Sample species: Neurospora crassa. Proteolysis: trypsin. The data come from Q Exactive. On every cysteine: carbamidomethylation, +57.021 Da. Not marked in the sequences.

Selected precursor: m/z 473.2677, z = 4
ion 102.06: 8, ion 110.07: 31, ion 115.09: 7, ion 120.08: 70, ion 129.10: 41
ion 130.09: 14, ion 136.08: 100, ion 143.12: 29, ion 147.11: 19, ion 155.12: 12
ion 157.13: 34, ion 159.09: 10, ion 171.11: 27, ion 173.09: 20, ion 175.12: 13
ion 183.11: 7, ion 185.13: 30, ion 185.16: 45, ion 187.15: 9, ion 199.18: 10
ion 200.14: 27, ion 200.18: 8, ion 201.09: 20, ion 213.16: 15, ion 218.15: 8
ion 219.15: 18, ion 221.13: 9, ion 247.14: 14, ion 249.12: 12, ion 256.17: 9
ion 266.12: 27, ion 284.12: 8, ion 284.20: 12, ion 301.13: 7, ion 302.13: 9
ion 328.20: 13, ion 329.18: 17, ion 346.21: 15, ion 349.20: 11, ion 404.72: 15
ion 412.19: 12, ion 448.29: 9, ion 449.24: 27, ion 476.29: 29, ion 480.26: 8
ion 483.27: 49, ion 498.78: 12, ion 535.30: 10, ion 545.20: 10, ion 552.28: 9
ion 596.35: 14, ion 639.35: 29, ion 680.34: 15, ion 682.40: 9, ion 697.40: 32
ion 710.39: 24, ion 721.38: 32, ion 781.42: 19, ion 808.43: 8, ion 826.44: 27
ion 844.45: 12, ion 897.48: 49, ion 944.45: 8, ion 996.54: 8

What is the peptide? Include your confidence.
KVTFYAALVAETIHQAK 99%

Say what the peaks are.
- 136.08: immonium Y
- 120.08: immonium F
- 483.27: y4
- 897.48: y8
- 185.16: internal LV-CO
- 129.10: y1-H2O
- 157.13: internal AL-CO
- 697.40: y6
- 110.07: immonium H
- 185.13: internal AL
- 476.29: b4
- 639.35: b5
- 143.12: internal VA-CO
- 171.11: internal VA
- 266.12: internal HQ
- 449.24: y8^2+
- 200.14: y2-H2O
- 826.44: y7
- 710.39: b6
- 201.09: internal AE
- 173.09: internal AE-CO
- 781.42: b7
- 147.11: y1
- 329.18: y3-NH3
- 213.16: internal LV
- 346.21: y3
- 404.72: y7-H2O^2+
- 596.35: y5
- 130.09: y1-NH3
- 328.20: y3-H2O
- 498.78: y9^2+
- 284.20: internal ALV
- 412.19: internal TFY
- 249.12: internal TF
- 349.20: y6^2+
- 221.13: internal TF-CO
- 256.17: internal AAL
- 448.29: a4
- 302.13: internal AET
- 102.06: immonium E
- 218.15: y2
- 200.18: a2
- 480.26: internal TIHQ
- 808.43: y7-H2O
- 996.54: y9
- 284.12: internal AET-H2O

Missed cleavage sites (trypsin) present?
1 altogether: after K1.

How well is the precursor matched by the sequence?
The calculated m/z is 473.2675, so the error is +0.3 ppm.

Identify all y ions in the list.
y1, y2, y3, y4, y5, y6, y7, y8 and y9.